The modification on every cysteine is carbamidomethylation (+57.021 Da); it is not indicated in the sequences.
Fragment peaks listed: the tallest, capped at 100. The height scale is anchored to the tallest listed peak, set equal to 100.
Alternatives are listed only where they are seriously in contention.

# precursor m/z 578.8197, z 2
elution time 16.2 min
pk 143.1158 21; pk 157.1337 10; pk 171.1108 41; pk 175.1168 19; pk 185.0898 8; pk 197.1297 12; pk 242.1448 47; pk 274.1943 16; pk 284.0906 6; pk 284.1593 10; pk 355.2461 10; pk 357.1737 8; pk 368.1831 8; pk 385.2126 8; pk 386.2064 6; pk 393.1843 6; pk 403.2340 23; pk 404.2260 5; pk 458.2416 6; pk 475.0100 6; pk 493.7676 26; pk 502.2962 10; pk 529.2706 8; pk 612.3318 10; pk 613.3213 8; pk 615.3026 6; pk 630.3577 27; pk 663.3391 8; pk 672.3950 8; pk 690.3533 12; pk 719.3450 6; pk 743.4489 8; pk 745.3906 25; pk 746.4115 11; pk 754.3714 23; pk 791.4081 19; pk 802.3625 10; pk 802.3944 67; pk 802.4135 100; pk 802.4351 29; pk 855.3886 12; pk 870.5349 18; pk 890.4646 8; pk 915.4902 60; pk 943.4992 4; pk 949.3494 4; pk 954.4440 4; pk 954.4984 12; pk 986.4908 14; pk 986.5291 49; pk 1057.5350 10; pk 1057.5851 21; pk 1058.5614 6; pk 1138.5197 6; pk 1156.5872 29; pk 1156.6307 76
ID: VAALGDQVEVR
Confidence in the match: 99%
Next best: none
Modified residues: none
Molecular formula: C49H85N15O17
Intensity explained: 61%
Bond coverage: 10 of 10
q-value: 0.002
Observed mass: 1155.625 Da
Order taken from the database: none
Fragment annotation: 175.12 y1, 274.19 y2, 403.23 y3, 502.30 y4, 630.36 y5, 745.39 y6, 802.41 y7, 915.49 y8, 458.24 y8(2+), 986.53 y9, 493.77 y9(2+), 1057.59 y10, 529.27 y10(2+), 171.11 b2, 242.14 b3, 355.25 b4, 385.21 y3-18, 386.21 y3-17, 612.33 y5-18, 613.32 y5-17, 393.18 y7-17(2+), 143.12 a2, 1156.63 p, 357.17 internal QVE

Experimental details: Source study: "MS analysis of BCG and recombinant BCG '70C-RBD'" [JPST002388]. Conditions of this sample: organism: Mycobacterium bovis BCG; medium: Sauton medium; extract: SDS-PAGE gel band, in-gel trypsin digest. The digest was prepared with trypsin. Data were collected on TripleTOF 5600.